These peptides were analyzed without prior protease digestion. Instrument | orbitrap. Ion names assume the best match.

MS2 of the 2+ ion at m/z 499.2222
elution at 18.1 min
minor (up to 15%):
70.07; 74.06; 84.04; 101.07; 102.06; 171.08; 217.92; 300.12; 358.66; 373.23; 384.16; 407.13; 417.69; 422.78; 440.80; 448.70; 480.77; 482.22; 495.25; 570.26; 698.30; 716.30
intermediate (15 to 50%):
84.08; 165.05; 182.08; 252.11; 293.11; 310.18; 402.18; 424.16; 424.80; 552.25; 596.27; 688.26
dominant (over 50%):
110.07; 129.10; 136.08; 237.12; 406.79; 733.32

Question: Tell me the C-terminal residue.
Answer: Residue: tyrosine (Y).

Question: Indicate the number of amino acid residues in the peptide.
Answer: Its length is 8 residues.

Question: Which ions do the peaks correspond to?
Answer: y1 = 182.08, y2 = 310.18, y4 = 482.22, y5 = 596.27, y6 = 733.32, y7^2 = 448.70, b3 = 402.18, b6 = 688.26, y6-NH3 = 716.30, y6-NH3^2 = 358.66, b3-H2O = 384.16, a1 = 74.06, a2 = 237.12, int. HN = 252.11, int. HNGD = 424.16, Imm-K-NH3 = 84.08, Imm-H = 110.07, Imm-Y = 136.08

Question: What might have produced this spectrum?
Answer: TYHNGDKY (high)

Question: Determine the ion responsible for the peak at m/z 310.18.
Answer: The peak at m/z 310.18 is y2: the last 2 residues (KY), charge 1+.

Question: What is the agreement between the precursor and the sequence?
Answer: The expected m/z is 499.2223, making the error -0.3 ppm.

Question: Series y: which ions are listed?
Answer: y1, y2, y4, y5, y6 and y7.